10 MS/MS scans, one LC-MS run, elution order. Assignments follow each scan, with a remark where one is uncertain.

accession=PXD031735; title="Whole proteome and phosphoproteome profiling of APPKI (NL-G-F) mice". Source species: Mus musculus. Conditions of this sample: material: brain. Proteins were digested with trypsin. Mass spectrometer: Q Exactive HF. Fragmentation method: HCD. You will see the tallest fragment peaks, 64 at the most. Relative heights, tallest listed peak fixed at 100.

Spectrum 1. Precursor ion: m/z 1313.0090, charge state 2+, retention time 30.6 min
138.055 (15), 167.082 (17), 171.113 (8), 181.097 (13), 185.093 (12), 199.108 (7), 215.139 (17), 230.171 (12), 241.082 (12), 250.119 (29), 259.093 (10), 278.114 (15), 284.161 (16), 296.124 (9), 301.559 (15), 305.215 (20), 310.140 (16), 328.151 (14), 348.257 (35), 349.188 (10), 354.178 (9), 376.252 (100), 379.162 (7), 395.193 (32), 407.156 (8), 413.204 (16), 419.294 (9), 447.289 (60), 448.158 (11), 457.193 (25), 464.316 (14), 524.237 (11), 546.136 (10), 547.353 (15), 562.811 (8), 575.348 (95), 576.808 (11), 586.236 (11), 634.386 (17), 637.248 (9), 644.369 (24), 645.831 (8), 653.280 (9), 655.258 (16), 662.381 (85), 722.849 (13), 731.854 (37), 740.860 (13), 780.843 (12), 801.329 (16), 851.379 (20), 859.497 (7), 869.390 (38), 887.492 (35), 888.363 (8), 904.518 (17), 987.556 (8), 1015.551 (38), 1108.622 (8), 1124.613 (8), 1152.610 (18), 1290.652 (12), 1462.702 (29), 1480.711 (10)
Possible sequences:
- (+304.21)-AAQSPQQHS(+79.97)S(+79.97)GDPTEEES(+79.97)PV, probability 0.45
- (+304.21)-AAQSPQQHSS(+79.97)GDPT(+79.97)EEES(+79.97)PV, probability 0.25
- (+304.21)-AAQSPQQHS(+79.97)SGDPT(+79.97)EEES(+79.97)PV, probability 0.25
Fragment ions (best match):
* 215.139 = y2 +PV
* 376.252 = b1 +(+304.21)-A
* 447.289 = b2 +A
* 575.348 = b3 +Q
* 662.381 = b4 +S
* 887.492 = b6 +PQ
* 1015.551 = b7 +Q
* 1152.610 = b8 +H
* 284.161 = y3-H3PO4
* 413.204 = y4-H3PO4
* 869.390 = y8-H3PO4
* 644.369 = b4-H2O
* 780.843 = b12-H3PO4++
* 348.257 = a1
* 419.294 = a2
* 547.353 = a3
* 634.386 = a4
* 859.497 = a6
* 987.556 = a7
* 1124.613 = a8
* 167.082 = internal-SP-H2O
* 171.113 = internal-PT-CO
* 181.097 = internal-PT-H2O
* 185.093 = internal-SP
* 199.108 = internal-PT
* 241.082 = internal-EE-H2O
* 259.093 = internal-EE
* 310.140 = internal-PTE-H2O
* 328.151 = internal-PTE
* 354.178 = internal-PQQ
* 457.193 = internal-PTEE
* 586.236 = internal-PTEEE
* 305.215 = intact tag

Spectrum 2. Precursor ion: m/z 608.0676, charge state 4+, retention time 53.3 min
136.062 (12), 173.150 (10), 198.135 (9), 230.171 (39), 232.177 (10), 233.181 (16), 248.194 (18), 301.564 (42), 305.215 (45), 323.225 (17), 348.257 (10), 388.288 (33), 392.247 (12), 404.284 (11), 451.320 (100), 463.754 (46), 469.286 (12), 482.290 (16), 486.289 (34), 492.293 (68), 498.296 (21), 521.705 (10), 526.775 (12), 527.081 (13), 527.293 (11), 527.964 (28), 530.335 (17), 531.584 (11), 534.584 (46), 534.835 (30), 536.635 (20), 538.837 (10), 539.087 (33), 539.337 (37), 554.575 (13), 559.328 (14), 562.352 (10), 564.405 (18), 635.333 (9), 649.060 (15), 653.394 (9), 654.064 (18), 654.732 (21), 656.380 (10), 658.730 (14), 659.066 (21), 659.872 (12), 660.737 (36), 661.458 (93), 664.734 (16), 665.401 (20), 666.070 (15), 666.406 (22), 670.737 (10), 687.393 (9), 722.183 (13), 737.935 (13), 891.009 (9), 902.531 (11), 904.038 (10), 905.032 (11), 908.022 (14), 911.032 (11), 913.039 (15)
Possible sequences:
- (+304.21)-SS(+79.97)SSK(+304.21)LS(+79.97)RS(+79.97)PLK(+304.21), probability 0.15
- (+304.21)-SSSS(+79.97)K(+304.21)LS(+79.97)RS(+79.97)PLK(+304.21), probability 0.10
- (+304.21)-SSS(+79.97)SK(+304.21)LS(+79.97)RS(+79.97)PLK(+304.21), probability 0.10
- another sequence or form, probability 0.65
Fragment ions (best match):
* 451.320 = y1 +K(+304.21)
* 564.405 = y2 +L
* 661.458 = y3 +P
* 392.247 = b1 +(+304.21)-S
* 527.293 = y6-H3PO4++
* 635.333 = b4-H3PO4
* 305.215 = intact tag

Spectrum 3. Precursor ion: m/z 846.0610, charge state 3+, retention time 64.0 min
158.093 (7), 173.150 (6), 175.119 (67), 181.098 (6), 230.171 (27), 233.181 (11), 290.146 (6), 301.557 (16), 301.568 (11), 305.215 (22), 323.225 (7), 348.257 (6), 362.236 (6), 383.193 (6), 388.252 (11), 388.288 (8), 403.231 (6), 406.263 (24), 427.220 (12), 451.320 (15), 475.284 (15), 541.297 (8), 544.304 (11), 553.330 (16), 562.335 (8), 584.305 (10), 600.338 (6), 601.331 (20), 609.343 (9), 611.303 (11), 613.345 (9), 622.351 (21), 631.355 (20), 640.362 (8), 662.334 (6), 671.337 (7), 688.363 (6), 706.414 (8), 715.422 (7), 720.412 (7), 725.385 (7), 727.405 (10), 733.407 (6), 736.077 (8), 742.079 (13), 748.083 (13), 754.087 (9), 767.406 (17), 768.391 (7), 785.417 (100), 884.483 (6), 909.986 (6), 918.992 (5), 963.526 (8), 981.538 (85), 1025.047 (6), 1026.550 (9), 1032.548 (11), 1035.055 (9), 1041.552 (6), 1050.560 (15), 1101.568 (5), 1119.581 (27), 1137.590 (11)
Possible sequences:
- (+304.21)-TS(+79.97)SK(+304.21)ES(+79.97)S(+79.97)PVPSPTLDR, probability 0.40
- (+304.21)-TS(+79.97)S(+79.97)K(+304.21)ESS(+79.97)PVPSPTLDR, probability 0.35
- (+304.21)-TSS(+79.97)K(+304.21)ES(+79.97)S(+79.97)PVPSPTLDR, probability 0.15
Fragment ions (best match):
* 175.119 = y1 +R
* 290.146 = y2 +D
* 403.231 = y3 +L
* 601.331 = y5 +PT
* 688.363 = y6 +S
* 785.417 = y7 +P
* 884.483 = y8 +V
* 981.538 = y9 +P
* 406.263 = b1 +(+304.21)-T
* 158.093 = y1-NH3
* 584.305 = y5-NH3
* 671.337 = y6-NH3
* 767.406 = y7-H2O
* 768.391 = y7-NH3
* 963.526 = y9-H2O
* 1050.560 = y10-H3PO4
* 475.284 = b2-H3PO4
* 562.335 = b5-H3PO4++
* 383.193 = internal-PSPT
* 427.220 = internal-PTLD
* 611.303 = internal-PSPTLD
* 305.215 = intact tag

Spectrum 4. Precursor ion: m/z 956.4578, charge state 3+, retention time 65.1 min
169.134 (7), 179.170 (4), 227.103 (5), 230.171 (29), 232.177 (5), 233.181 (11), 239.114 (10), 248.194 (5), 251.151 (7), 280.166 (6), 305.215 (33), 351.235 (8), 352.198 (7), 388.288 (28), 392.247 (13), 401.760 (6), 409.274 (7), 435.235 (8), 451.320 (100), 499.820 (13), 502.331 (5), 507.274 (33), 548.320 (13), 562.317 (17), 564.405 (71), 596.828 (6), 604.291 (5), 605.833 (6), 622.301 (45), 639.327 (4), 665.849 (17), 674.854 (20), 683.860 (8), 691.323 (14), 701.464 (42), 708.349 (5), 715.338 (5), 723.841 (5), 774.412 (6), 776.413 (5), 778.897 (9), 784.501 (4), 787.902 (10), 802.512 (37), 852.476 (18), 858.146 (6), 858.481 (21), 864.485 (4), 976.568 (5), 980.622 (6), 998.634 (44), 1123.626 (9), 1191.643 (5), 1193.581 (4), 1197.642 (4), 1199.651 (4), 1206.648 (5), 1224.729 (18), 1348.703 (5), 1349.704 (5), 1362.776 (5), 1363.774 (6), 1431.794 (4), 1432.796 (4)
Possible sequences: no peptide assigned

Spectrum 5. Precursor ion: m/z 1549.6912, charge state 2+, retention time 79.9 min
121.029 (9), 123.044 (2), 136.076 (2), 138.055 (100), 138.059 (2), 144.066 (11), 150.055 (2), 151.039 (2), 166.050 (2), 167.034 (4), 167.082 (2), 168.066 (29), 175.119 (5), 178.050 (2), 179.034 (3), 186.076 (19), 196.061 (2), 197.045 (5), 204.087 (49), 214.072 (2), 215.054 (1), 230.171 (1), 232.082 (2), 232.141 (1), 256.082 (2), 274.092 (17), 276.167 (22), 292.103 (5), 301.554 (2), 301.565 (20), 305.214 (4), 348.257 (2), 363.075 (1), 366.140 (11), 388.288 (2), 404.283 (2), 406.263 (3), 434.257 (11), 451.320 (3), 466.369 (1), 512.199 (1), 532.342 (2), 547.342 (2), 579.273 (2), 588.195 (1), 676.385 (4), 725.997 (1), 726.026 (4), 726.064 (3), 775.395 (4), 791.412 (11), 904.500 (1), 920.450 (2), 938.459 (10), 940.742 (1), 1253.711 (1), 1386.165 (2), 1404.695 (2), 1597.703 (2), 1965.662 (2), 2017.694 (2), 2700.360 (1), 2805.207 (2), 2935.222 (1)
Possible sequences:
- (+304.21)-EIEDLSQSQS(+79.97)PESETDYPVSTDTR at M+1, probability 0.25
- (+304.21)-EIEDLSQSQSPES(+79.97)ETDYPVSTDTR at M+1, probability 0.20
- (+304.21)-EIEDLSQSQSPESET(+79.97)DYPVSTDTR at M+1, probability 0.20
- (+304.21)-EIEDLS(+79.97)QSQSPESETDYPVSTDTR at M+1, probability 0.15
- another sequence or form, probability 0.20
Fragment ions (best match):
* 175.119 = y1 +R
* 276.167 = y2 +T
* 579.273 = y5 +STD
* 775.395 = y7 +PV
* 938.459 = y8 +Y
* 434.257 = b1 +(+304.21)-E
* 547.342 = b2 +I
* 676.385 = b3 +E
* 791.412 = b4 +D
* 904.500 = b5 +L
* 920.450 = y8-H2O
* 2805.207 = b22-NH3
* 406.263 = a1
* 136.076 = Y immonium
* 305.214 = intact tag

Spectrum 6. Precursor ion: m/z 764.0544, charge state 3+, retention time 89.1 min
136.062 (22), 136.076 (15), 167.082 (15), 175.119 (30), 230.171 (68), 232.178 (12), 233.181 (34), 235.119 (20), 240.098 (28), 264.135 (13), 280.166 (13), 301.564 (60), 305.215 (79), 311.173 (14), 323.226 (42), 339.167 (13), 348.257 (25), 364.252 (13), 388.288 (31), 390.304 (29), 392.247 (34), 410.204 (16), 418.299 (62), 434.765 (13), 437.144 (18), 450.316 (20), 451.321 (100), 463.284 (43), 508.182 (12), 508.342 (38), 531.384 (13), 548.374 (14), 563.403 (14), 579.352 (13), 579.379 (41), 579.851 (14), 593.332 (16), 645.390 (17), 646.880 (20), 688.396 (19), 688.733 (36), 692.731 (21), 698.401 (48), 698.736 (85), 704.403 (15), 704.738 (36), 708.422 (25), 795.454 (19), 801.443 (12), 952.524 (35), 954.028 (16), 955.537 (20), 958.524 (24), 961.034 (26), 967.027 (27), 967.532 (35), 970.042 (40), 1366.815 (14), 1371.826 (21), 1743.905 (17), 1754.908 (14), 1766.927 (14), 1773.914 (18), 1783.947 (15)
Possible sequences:
- (+304.21)-SALS(+79.97)SS(+79.97)LRDLSEAGK(+304.21) at M+1, probability 0.45
- (+304.21)-SALS(+79.97)S(+79.97)SLRDLSEAGK(+304.21) at M+1, probability 0.35
- (+304.21)-SALSS(+79.97)S(+79.97)LRDLSEAGK(+304.21) at M+1, probability 0.15
Fragment ions (best match):
* 451.321 = y1 +K(+304.21)
* 508.342 = y2 +G
* 579.379 = y3 +A
* 708.422 = y4 +E
* 795.454 = y5 +S
* 646.880 = y9++
* 392.247 = b1 +(+304.21)-S
* 463.284 = b2 +A
* 645.390 = b4-H3PO4
* 364.252 = a1
* 548.374 = a3
* 305.215 = intact tag

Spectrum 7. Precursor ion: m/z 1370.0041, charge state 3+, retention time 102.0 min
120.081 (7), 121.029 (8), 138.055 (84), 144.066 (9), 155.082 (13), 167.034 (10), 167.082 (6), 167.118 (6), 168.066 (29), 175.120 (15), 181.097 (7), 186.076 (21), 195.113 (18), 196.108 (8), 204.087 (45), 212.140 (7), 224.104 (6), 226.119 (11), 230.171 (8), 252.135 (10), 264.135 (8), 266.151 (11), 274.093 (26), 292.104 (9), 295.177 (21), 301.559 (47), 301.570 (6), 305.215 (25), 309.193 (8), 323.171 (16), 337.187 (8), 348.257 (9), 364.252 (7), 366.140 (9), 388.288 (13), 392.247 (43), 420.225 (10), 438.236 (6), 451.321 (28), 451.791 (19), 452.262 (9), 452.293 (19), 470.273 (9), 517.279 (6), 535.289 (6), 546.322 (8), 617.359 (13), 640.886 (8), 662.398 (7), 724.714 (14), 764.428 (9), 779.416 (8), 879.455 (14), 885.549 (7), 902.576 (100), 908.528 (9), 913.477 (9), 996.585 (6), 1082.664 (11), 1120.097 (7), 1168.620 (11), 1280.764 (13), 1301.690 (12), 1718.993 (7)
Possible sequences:
- (+304.21)-SPGAFDM(+15.99)SGVGGSLAESVGSPPPAAT(+79.97)PTPT(+79.97)PPTRK(+304.21) at M+2, probability 0.30
- (+304.21)-SPGAFDM(+15.99)S(+79.97)GVGGSLAESVGSPPPAATPTPT(+79.97)PPTRK(+304.21) at M+2, probability 0.25
- (+304.21)-SPGAFDM(+15.99)SGVGGSLAESVGS(+79.97)PPPAATPTPT(+79.97)PPTRK(+304.21) at M+2, probability 0.10
- (+304.21)-SPGAFDM(+15.99)SGVGGSLAESVGSPPPAAT(+79.97)PT(+79.97)PTPPTRK(+304.21) at M+2, probability 0.05
- another sequence or form, probability 0.30
Fragment ions (best match):
* 451.321 = y1 +K(+304.21)
* 902.576 = y5
* 451.791 = y5++
* 392.247 = b1 +(+304.21)-S
* 546.322 = b3 +PG
* 617.359 = b4 +A
* 764.428 = b5 +F
* 879.455 = b6 +D
* 885.549 = y5-NH3
* 1082.664 = y7-H3PO4
* 1280.764 = y9-H3PO4
* 640.886 = y9-H3PO4++
* 364.252 = a1
* 226.119 = internal-PGA
* 266.151 = internal-PPA
* 337.187 = internal-PPAA
* 452.262 = internal-PPTR
* 120.081 = F immonium
* 305.215 = intact tag
* 452.293 = y5++ isotope

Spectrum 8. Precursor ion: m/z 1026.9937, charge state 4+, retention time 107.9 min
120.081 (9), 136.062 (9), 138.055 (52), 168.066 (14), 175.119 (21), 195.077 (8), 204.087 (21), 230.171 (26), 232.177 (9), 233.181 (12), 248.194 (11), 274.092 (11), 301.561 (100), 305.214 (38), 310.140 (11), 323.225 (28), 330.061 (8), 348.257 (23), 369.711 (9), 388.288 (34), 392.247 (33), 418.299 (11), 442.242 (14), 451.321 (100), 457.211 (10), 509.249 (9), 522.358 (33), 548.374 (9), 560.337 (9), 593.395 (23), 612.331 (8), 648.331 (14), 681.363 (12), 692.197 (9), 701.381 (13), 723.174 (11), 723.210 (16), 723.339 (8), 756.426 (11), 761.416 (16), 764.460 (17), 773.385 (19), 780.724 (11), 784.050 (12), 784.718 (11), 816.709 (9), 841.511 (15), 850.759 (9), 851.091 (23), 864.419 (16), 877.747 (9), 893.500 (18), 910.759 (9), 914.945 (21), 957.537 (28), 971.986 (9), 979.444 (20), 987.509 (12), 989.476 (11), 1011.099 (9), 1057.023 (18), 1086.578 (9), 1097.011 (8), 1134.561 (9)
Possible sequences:
- (+304.21)-YSGHDDLIRS(+79.97)DVS(+79.97)DISTHTVTYGNIEGNAAK(+304.21) at M+1, probability 0.25
- (+304.21)-YSGHDDLIRS(+79.97)DVSDIS(+79.97)THTVTYGNIEGNAAK(+304.21) at M+1, probability 0.20
- (+304.21)-YSGHDDLIRS(+79.97)DVSDISTHTVTY(+79.97)GNIEGNAAK(+304.21) at M+1, probability 0.10
- (+304.21)-YSGHDDLIRS(+79.97)DVSDIST(+79.97)HTVTYGNIEGNAAK(+304.21) at M+1, probability 0.10
- another sequence or form, probability 0.35
Fragment ions (best match):
* 451.321 = y1 +K(+304.21)
* 522.358 = y2 +A
* 593.395 = y3 +A
* 764.460 = y5 +GN
* 893.500 = y6 +E
* 612.331 = b3 +(+304.21)-YSG
* 864.419 = b5 +HD
* 979.444 = b6 +D
* 681.363 = b9++ +LIR
* 773.385 = b11-H3PO4++
* 305.214 = intact tag

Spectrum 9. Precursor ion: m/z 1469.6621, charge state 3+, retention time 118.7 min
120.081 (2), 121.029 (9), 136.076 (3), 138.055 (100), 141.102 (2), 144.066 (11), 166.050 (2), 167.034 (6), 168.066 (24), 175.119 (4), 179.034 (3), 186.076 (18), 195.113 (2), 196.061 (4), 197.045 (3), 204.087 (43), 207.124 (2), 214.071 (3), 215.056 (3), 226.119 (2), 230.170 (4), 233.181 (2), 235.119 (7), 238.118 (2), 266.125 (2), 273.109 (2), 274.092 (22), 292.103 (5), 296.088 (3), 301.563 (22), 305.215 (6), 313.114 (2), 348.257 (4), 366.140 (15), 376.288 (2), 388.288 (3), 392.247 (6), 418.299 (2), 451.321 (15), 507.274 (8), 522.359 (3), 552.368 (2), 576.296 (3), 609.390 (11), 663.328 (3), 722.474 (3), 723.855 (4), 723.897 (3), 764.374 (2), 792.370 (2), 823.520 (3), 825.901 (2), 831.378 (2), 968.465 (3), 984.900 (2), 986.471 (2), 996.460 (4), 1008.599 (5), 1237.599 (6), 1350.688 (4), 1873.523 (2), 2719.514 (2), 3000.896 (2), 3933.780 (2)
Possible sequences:
- (+304.21)-SDS(+79.97)SEGFLQLPHQDS(+79.97)QDSSSVGSN(+0.98)SLEDGQTLGTK(+304.21), probability 0.20
- (+304.21)-SDS(+79.97)SEGFLQLPHQDSQDSSSVGSNS(+79.97)LEDGQTLGTK(+304.21) at M+1, probability 0.10
- (+304.21)-SDS(+79.97)SEGFLQLPHQDSQDSSSVGS(+79.97)NSLEDGQTLGTK(+304.21) at M+1, probability 0.05
- (+304.21)-SDS(+79.97)SEGFLQLPHQDSQDSSS(+79.97)VGSNSLEDGQTLGTK(+304.21) at M+1, probability 0.05
- another sequence or form, probability 0.60
Fragment ions (best match):
* 451.321 = y1 +K(+304.21)
* 552.368 = y2 +T
* 609.390 = y3 +G
* 722.474 = y4 +L
* 823.520 = y5 +T
* 1008.599 = y7 +GQ
* 392.247 = b1 +(+304.21)-S
* 507.274 = b2 +D
* 576.296 = b3-H3PO4
* 663.328 = b4-H3PO4
* 792.370 = b5-H3PO4
* 996.460 = b7-H3PO4
* 1237.599 = b9-H3PO4
* 1350.688 = b10-H3PO4
* 120.081 = F immonium
* 305.215 = intact tag

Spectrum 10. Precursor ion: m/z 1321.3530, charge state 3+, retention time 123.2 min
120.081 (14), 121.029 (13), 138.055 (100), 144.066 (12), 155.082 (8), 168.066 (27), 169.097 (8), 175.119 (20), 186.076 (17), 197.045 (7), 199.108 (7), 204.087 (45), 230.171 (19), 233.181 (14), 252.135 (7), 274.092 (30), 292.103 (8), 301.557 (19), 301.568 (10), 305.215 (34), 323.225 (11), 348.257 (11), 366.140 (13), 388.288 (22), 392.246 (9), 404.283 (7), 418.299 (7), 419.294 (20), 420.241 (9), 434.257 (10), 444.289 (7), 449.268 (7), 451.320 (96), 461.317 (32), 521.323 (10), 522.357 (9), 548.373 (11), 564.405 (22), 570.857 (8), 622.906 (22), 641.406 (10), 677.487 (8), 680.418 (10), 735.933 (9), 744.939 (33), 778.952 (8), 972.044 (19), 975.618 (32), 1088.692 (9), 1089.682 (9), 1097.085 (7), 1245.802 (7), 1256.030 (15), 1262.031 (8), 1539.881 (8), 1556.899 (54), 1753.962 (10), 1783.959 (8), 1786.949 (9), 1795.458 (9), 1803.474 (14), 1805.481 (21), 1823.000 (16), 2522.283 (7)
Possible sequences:
- (+304.21)-RPTPATLVLTSDQS(+79.97)S(+79.97)PEIDEDRIPNSLLK(+304.21) at M+1, probability 0.98
Fragment ions:
* 451.320 = y1 +K(+304.21)
* 564.405 = y2 +L
* 677.487 = y3 +L
* 975.618 = y6 +PNS
* 1088.692 = y7 +I
* 622.906 = y8++ +R
* 680.418 = y9++ +D
* 744.939 = y10++ +E
* 972.044 = y14++
* 461.317 = b1 +(+304.21)-R
* 521.323 = b7++
* 570.857 = b8++ +V
* 1556.899 = b12
* 778.952 = b12++
* 735.933 = y10-H2O++
* 641.406 = b3-H2O
* 1539.881 = b12-NH3
* 305.215 = intact tag